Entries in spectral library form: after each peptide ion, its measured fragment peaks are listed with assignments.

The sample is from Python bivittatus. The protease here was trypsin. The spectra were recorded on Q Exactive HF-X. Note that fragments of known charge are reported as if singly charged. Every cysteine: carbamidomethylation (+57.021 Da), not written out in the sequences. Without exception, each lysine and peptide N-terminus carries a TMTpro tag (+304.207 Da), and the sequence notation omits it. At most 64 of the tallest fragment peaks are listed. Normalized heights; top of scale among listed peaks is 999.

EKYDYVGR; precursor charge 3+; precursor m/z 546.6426
110.07, 320 | 112.09, 42 [immonium R-NH3] | 115.09, 34 | 136.08, 166 [immonium Y] | 158.09, 77 [y1-NH3] | 172.11, 30 | 175.12, 245 [y1] | 209.71, 82 |
215.11, 54 [y2-NH3] | 230.17, 133 | 232.14, 77 [y2] | 232.18, 29 | 233.18, 75 | 268.68, 55 | 305.21, 184 [intact tag] | 323.22, 178 |
347.24, 32 | 388.29, 48 | 403.23, 99 | 406.26, 35 [a1] | 434.26, 88 [b1] | 438.75, 47 | 451.32, 89 | 455.25, 54 |
494.27, 617 [y4] | 505.33, 64 | 536.35, 43 | 552.37, 31 | 553.79, 36 | 603.34, 31 | 609.30, 43 [y5] | 651.37, 42 |
668.39, 133 | 703.88, 30 | 704.39, 30 | 772.36, 43 [y6] | 935.52, 32 | 937.52, 60 | 984.51, 72 | 989.53, 68 |
1005.53, 135 | 1134.57, 202 | 1144.65, 316 [b4] | 1245.61, 45 | 1253.63, 49 | 1299.61, 183 | 1305.64, 75 | 1308.71, 111 |
1310.65, 135 | 1315.64, 218 | 1318.64, 558 | 1322.67, 92 | 1324.67, 276 | 1326.68, 115 | 1327.68, 353 | 1330.68, 102 |
1346.63, 81 | 1355.67, 73 | 1408.75, 42 | 1460.76, 84 | 1465.77, 98 | 1477.78, 760 | 1482.79, 999 | 1638.92, 678
Confidence: 0.99

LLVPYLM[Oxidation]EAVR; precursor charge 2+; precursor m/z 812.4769
158.09, 11 [y1-NH3] | 159.10, 11 | 175.12, 88 [y1] | 230.17, 24 | 232.18, 12 | 233.18, 24 | 257.16, 11 [y2-NH3] | 261.12, 12 |
305.21, 45 [intact tag] | 328.20, 14 [y3-NH3] | 345.22, 56 [y3] | 364.26, 11 | 374.21, 14 [internal PYL] | 390.30, 64 [a1] | 418.30, 189 [b1] | 457.24, 22 [y4-NH3] |
474.27, 17 [y4] | 503.39, 16 [a2] | 521.24, 11 [internal PYLM[Oxidation]] | 531.38, 196 [b2] | 602.46, 39 [a3] | 630.45, 264 [b3] | 657.33, 19 | 756.39, 11 |
833.45, 10 [y7-CH4SO] | 862.57, 19 [a5] | 890.57, 41 [b5] | 913.48, 21 | 930.50, 262 [y8-CH4SO] | 994.50, 76 [y8] | 1003.65, 36 [b6] | 1029.57, 80 [y9-CH4SO] |
1093.57, 24 [y9] | 1142.66, 147 [y10-CH4SO] | 1206.65, 27 [y10] | 1215.73, 11 [b8-CH4SO] | 1255.74, 28 | 1312.77, 15 | 1327.78, 34 | 1330.78, 30 |
1381.78, 35 | 1384.80, 51 | 1398.81, 657 | 1402.82, 515 | 1427.81, 48 | 1432.82, 11 | 1445.79, 13 | 1448.79, 14 |
1451.80, 16 | 1462.81, 122 | 1466.82, 97 | 1473.91, 73 | 1489.87, 51 | 1501.94, 12 | 1559.95, 999 | 1608.92, 39 |
1623.94, 261 [parent]
Confidence: 0.99

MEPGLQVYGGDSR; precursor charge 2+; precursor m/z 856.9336
158.09, 37 [y1-NH3] | 173.15, 19 | 175.12, 79 [y1] | 230.17, 151 | 232.18, 21 | 233.18, 39 | 245.12, 35 [y2-NH3] | 248.19, 20 |
262.15, 693 [y2] | 305.21, 117 [intact tag] | 323.23, 70 | 388.29, 24 | 396.22, 62 [internal PGLQ] | 406.26, 26 | 408.26, 62 [a1] | 436.26, 186 [b1] |
451.32, 117 | 491.22, 41 [y5] | 495.29, 37 [internal PGLQV] | 522.36, 34 | 537.30, 66 [a2] | 565.30, 266 [b2] | 589.33, 25 | 623.41, 43 |
637.26, 22 [y6-NH3] | 654.28, 40 [y6] | 719.37, 61 [b4] | 750.47, 139 | 752.39, 43 | 752.45, 28 | 753.35, 33 [y7] | 799.46, 24 |
804.46, 35 [a5] | 813.39, 21 | 832.46, 74 [b5] | 865.47, 60 | 881.41, 34 [y8] | 883.49, 21 | 887.43, 55 | 960.51, 95 [b6] |
994.50, 20 [y9] | 1038.58, 22 | 1051.52, 26 [y10] | 1059.58, 40 [b7] | 1131.54, 37 [y11-NH3] | 1148.57, 476 [y11] | 1277.61, 72 [y12] | 1295.59, 78 |
1316.73, 28 | 1408.65, 31 | 1417.78, 59 | 1451.72, 41 [b11] | 1457.81, 41 | 1483.69, 59 | 1530.87, 23 | 1534.70, 20 |
1539.72, 194 | 1552.72, 173 | 1556.74, 999 | 1584.73, 66 | 1614.93, 83 | 1632.94, 29 | 1694.84, 27 | 1712.86, 600 [parent]
Confidence: 0.99

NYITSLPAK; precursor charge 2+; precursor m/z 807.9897
110.07, 35 | 115.09, 36 | 179.17, 25 | 226.12, 47 | 230.17, 188 | 232.18, 41 | 233.18, 103 | 305.21, 164 [intact tag] |
323.22, 84 | 388.29, 43 | 419.26, 204 [b1] | 434.26, 59 | 451.32, 348 [y1] | 459.28, 48 | 464.29, 28 | 505.29, 26 |
508.34, 76 | 522.36, 46 [y2] | 554.33, 104 [a2] | 564.41, 37 | 580.27, 47 | 581.28, 84 | 582.27, 191 | 582.32, 266 [b2] |
619.34, 49 | 619.41, 999 [y3] | 655.41, 35 | 667.36, 52 | 667.41, 74 [a3] | 679.43, 26 | 694.36, 76 | 695.36, 265 |
695.41, 242 [b3] | 732.42, 51 | 732.49, 116 [y4] | 742.44, 54 | 778.44, 35 [b4-H2O] | 780.45, 83 | 796.45, 169 [b4] | 799.48, 48 [parent-NH3^2] |
799.95, 24 | 803.46, 62 | 813.48, 61 | 819.53, 113 [y5] | 847.46, 25 | 855.49, 34 [a5] | 865.47, 200 [b5-H2O] | 874.50, 55 |
883.49, 290 [b5] | 920.57, 191 [y6] | 961.53, 37 | 968.57, 80 [a6] | 978.56, 267 [b6-H2O] | 996.57, 273 [b6] | 1033.66, 54 [y7] | 1182.68, 27 |
1196.72, 41 [y8] | 1437.80, 26 | 1439.82, 24 | 1453.83, 163 | 1455.82, 95 | 1457.84, 294 | 1460.84, 105 | 1614.97, 898 [parent]
Confidence: 0.99

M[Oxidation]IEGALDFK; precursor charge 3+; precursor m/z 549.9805
110.07, 115 | 120.08, 511 [immonium F] | 136.08, 22 | 157.13, 67 [internal AL-CO] | 175.09, 19 | 175.12, 19 | 180.63, 58 | 183.11, 32 |
185.13, 44 [internal AL] | 187.07, 110 [internal EG] | 201.12, 56 [internal LD-CO] | 226.63, 115 | 229.12, 140 [internal LD] | 230.17, 112 | 232.18, 46 | 233.18, 68 |
235.11, 164 | 237.17, 67 | 242.15, 32 [internal GAL] | 243.13, 20 [internal IE] | 283.17, 44 | 284.09, 17 | 300.16, 158 [internal IEG] | 305.21, 189 [intact tag] |
323.22, 36 | 353.20, 18 | 357.18, 26 [internal GALD] | 360.26, 56 | 388.25, 131 | 388.29, 56 | 404.28, 17 | 447.32, 15 |
450.32, 20 | 451.32, 999 [y1] | 452.25, 797 [b1] | 473.34, 33 | 501.34, 78 [b2-CH4SO] | 537.34, 202 [a2] | 565.33, 369 [b2] | 597.39, 18 |
598.39, 774 [y2] | 602.38, 23 | 630.38, 138 [b3-CH4SO] | 666.38, 26 [a3] | 676.37, 49 [b3-H2O] | 687.40, 320 [b4-CH4SO] | 694.38, 250 [b3] | 695.41, 84 [y3-H2O] |
713.42, 630 [y3] | 723.40, 19 [a4] | 730.44, 112 | 733.39, 76 [b4-H2O] | 751.40, 931 [b4] | 758.44, 285 [b5-CH4SO] | 776.43, 16 | 794.44, 168 [a5] |
804.42, 37 [b5-H2O] | 822.44, 631 [b5] | 826.50, 98 [y4] | 871.52, 23 [b6-CH4SO] | 898.41, 18 | 954.56, 27 [y6] | 986.55, 95 [b7-CH4SO] | 1050.55, 75 [b7]
Confidence: 0.99

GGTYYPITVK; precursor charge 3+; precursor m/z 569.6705
110.07, 180 | 116.07, 14 | 119.05, 49 | 120.08, 50 | 136.08, 999 [immonium Y] | 173.13, 80 [internal TV-CO] | 175.12, 36 | 183.15, 354 [internal PI-CO] |
199.11, 24 | 201.12, 16 [internal TV] | 211.14, 120 [internal PI] | 215.14, 32 [internal IT] | 227.10, 21 | 230.17, 93 | 232.18, 18 | 233.13, 13 [internal YP-CO] |
233.18, 41 | 261.12, 18 [internal YP] | 264.18, 28 | 294.18, 129 [internal PIT-H2O] | 305.21, 106 [intact tag] | 312.19, 75 [internal PIT] | 323.22, 86 | 342.13, 31 |
362.24, 28 [b1] | 363.20, 22 | 364.25, 21 | 388.29, 43 | 390.30, 29 | 418.30, 154 | 451.32, 730 [y1] | 476.28, 27 |
492.31, 52 [a3] | 502.29, 76 [b3-H2O] | 520.31, 350 [b3] | 527.36, 13 | 550.39, 278 [y2] | 555.36, 165 | 565.26, 18 | 598.39, 55 |
607.41, 15 | 625.39, 29 | 633.43, 25 [y3-H2O] | 637.36, 15 | 639.34, 44 | 651.44, 653 [y3] | 655.37, 239 [a4] | 665.36, 104 [b4-H2O] |
683.37, 943 [b4] | 713.42, 57 | 746.51, 23 [y4-H2O] | 764.52, 109 [y4] | 769.45, 135 | 818.44, 250 [a5] | 837.51, 34 | 842.46, 26 |
843.56, 18 [y5-H2O] | 846.43, 764 [b5] | 861.57, 123 [y5] | 939.51, 32 | 977.58, 17 | 978.58, 29 | 981.59, 14 | 1138.71, 56
Confidence: 0.99